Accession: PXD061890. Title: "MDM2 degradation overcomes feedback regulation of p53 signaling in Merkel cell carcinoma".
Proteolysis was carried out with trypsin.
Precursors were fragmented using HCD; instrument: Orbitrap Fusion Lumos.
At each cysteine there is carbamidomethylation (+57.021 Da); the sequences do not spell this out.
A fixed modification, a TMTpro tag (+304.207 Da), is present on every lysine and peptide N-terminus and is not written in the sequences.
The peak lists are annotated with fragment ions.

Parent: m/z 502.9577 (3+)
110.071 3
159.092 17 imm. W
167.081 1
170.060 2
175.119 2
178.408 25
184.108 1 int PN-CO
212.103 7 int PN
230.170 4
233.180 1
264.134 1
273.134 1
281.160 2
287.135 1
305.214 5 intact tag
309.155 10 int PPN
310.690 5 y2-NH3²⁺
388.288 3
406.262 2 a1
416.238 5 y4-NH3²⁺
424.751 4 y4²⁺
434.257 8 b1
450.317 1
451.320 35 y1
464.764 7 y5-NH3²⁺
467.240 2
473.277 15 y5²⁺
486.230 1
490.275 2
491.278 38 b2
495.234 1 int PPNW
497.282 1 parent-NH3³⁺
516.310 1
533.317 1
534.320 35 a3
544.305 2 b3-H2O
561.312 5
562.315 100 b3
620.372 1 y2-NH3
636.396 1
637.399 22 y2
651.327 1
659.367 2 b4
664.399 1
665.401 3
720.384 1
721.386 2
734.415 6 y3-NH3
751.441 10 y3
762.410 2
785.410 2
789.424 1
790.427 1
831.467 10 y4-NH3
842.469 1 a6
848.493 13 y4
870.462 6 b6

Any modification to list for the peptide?
No, nothing to report.

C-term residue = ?
The residue is lysine (K).

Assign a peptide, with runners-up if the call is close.
EGAPPNWK (secure, 99%)

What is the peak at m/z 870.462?
The peak at m/z 870.462 is assigned to b6, which represents the first 6 residues (EGAPPN), charge 1+.

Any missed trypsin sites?
Count: 0.

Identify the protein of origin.
Actin-like protein 6B (ACTL6B, O94805), residues 228 to 235.

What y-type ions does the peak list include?
y1, y2, y3, y4 and y5.